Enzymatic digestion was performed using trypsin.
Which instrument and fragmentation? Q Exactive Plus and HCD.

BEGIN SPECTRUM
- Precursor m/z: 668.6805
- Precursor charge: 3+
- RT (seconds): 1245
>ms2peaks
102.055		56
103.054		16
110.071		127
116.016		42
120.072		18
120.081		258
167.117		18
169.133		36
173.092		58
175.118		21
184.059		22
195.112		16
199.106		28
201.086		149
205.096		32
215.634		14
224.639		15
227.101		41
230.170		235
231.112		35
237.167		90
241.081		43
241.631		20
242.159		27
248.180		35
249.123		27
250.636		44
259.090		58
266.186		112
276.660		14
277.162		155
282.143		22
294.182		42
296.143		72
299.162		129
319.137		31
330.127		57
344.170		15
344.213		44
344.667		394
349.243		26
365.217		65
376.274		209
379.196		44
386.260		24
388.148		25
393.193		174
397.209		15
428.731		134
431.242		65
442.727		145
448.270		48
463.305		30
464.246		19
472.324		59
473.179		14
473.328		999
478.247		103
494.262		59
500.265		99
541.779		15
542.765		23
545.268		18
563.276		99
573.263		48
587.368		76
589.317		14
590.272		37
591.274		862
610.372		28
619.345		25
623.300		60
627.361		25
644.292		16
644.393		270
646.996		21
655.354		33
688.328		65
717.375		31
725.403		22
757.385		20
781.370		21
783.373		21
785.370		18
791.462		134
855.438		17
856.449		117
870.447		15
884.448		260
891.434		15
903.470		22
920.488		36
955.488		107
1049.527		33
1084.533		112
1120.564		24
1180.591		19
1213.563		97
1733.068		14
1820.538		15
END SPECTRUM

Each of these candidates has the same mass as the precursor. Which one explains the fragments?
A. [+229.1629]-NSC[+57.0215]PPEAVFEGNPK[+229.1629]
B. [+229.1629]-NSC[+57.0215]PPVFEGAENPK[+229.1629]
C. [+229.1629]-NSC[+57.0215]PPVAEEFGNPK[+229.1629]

[+229.1629]-NSC[+57.0215]PPVAEEFGNPK[+229.1629], listed as C.

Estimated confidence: very strong, 99%
Ions assigned:
y2 473.328
b3 591.274
y4 644.393
b6 884.448
F immonium 120.081
intact tag 230.170
y1 376.274
internal AE 201.086
y5 791.462
a6 856.449
b8 1084.533
b7 955.488
a3 563.276
b9 1213.563
y2(2+) 237.167
y3 587.368
internal PPVA 365.217
b4 688.328
b2 431.242
internal PPVAEE 623.300
internal PPVAE 494.262
internal EE 259.090
internal AE-CO 173.092
internal AEE 330.127
E immonium 102.055
b3-H2O 573.263
b1 344.213
internal EE-H2O 241.081
internal PPV 294.182
y6 920.488
y7 1049.527
internal FG 205.096
internal FGN 319.137
y4-NH3 627.361
y8 1120.564
y6-NH3 903.470
a5 757.385
b5 785.370
internal PP-CO 167.117
internal PP 195.112
internal PVAE 397.209